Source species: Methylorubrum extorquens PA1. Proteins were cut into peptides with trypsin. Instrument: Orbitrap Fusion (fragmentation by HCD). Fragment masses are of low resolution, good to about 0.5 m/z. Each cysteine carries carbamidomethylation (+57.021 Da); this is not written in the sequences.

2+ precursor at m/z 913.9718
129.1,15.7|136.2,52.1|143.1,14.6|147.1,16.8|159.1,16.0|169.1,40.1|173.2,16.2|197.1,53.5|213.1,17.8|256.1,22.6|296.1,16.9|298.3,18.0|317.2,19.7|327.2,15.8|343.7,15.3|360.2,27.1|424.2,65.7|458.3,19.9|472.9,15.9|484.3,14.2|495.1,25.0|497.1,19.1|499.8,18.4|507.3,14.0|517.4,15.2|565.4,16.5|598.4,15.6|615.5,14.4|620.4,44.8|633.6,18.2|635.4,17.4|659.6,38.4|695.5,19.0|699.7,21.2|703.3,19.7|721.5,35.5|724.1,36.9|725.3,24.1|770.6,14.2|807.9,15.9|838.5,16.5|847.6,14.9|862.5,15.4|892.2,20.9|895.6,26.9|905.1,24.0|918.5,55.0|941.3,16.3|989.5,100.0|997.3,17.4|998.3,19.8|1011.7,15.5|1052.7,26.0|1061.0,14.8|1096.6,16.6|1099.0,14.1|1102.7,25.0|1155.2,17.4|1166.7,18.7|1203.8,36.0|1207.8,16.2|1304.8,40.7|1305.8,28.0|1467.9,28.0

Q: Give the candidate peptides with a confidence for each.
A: VPYYTTLAGAMAAAEGIK (firm)

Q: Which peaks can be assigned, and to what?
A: y1 = 147.1, y3 = 317.2, y5 = 517.4, y7 = 659.6, y10 = 918.5, y11 = 989.5, y12 = 1102.7, y13 = 1203.8, y14 = 1304.8, y15 = 1467.9, b2 = 197.1, b3 = 360.2, b7 = 838.5, y1-H2O = 129.1, a2 = 169.1, precursor-H2O^2 = 905.1, imm. Y = 136.2, y14 iso1 = 1305.8